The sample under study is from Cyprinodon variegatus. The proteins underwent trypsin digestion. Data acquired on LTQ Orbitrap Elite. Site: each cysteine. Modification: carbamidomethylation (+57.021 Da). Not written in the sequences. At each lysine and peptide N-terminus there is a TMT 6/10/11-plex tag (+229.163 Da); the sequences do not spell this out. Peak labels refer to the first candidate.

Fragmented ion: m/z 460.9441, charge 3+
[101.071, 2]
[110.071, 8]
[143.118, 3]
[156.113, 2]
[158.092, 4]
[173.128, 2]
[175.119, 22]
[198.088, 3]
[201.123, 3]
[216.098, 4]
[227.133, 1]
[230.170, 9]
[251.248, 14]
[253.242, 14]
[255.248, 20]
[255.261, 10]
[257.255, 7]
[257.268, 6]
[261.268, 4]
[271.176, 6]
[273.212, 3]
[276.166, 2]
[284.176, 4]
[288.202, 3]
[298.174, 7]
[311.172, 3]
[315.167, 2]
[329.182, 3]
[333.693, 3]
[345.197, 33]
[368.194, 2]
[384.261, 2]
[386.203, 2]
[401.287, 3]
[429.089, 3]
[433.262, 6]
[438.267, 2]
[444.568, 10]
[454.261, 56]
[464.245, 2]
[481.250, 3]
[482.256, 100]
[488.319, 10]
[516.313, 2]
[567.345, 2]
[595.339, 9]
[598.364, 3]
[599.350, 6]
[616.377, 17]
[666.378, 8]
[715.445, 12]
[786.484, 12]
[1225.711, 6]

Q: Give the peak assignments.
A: 110.071: Imm-H | 158.092: y1-NH3 | 175.119: y1 | 230.170: whole tag | 271.176: y2-NH3 | 288.202: y2 | 298.174: b3^2 | 345.197: b1 | 464.245: b2-H2O | 482.256: b2 | 567.345: a3 | 595.339: b3

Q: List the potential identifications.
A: DHLVGRWIR
Certainty: 90%